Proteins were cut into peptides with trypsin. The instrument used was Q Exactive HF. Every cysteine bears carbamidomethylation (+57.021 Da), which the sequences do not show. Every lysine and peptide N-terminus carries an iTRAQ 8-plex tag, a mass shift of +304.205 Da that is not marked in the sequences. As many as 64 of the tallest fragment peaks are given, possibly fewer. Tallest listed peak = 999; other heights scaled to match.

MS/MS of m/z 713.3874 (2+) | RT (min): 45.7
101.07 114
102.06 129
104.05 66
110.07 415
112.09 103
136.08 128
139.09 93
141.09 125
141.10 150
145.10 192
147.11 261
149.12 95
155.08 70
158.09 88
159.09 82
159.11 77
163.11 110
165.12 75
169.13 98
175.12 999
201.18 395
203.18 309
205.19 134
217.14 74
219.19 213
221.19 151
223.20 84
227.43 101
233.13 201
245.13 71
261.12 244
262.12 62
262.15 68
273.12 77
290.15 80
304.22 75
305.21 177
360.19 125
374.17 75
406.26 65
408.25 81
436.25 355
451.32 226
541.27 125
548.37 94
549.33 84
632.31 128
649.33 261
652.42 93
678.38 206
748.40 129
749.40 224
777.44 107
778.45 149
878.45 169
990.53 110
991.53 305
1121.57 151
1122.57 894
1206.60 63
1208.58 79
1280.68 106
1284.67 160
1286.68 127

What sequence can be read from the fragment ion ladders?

From precursor m/z 713.3874 and charge 2+, the neutral mass comes to 1424.760 Da.

y series, C-terminal residue first, counted from water plus a proton (19.018):
y1 175.12: +156.10 = R
y2 290.15: +115.03 = D
y 649.33: +359.18 = an unread stretch
y 748.40: +99.07 = V
y 990.53: +242.13 = a gap (could be E + L/I, in either order)
From the final y ion to the whole peptide (MH+): 435.24 = M with the terminal +304.21

b ions in order from the N-terminus, measured from a proton (1.007):
b1 436.25: +435.24 = M with the terminal +304.21
b2 549.33: +113.08 = L/I
b3 678.38: +129.05 = E
b4 777.44: +99.06 = V

The steps fix MLEV<359.18>DR, where a mass stands for residues that they leave open. L = Leu or Ile.

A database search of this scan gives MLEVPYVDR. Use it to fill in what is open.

PYV weighs 359.185, for the gap of 359.18.
Total: 1424.764 Da calculated, 1424.760 Da from the precursor.

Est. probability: 98%
Fragment annotation:
  102.06 E immonium
  104.05 M immonium
  112.09 R-NH3 immonium
  136.08 Y immonium
  158.09 y1-NH3
  175.12 y1
  273.12 y2-NH3
  290.15 y2
  360.19 int(VPY)
  408.25 a1
  436.25 b1
  549.33 b2
  632.31 y5-NH3
  649.33 y5
  678.38 b3
  748.40 y6
  777.44 b4
  990.53 y8